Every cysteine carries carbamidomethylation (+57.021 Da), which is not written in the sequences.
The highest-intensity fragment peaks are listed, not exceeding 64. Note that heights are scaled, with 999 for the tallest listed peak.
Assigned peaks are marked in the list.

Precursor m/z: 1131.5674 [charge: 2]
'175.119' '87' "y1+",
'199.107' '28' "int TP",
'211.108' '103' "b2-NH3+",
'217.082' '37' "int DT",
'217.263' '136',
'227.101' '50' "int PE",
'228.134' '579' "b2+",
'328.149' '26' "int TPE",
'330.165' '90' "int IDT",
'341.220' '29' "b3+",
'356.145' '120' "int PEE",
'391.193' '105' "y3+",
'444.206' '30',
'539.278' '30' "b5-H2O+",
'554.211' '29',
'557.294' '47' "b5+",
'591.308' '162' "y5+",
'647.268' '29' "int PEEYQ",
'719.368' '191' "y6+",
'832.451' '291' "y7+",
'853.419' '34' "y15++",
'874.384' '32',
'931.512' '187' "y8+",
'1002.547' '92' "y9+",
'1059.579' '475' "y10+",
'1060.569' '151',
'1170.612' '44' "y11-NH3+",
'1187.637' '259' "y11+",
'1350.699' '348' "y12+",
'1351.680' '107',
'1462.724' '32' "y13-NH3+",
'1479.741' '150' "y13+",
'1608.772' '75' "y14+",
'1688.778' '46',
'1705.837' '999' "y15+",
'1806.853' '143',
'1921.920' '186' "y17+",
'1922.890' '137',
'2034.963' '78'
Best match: VQIDTPEEYQGAVIQSLSER 0.99
Modifications: none
Elemental formula: C97H156N26O36
Precursor error: +1.2 ppm
Precursor neutral mass: 2261.120 Da

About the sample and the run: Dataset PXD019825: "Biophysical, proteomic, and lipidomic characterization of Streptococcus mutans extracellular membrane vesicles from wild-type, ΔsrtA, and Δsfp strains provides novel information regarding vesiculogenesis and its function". Species sampled: Streptococcus mutans serotype C. Experimental condition: material: cytoplasmic membrane; medium: Terleckyj defined medium; genotype: srtA deletion. The sample was digested using trypsin. MS instrument: Q Exactive HF.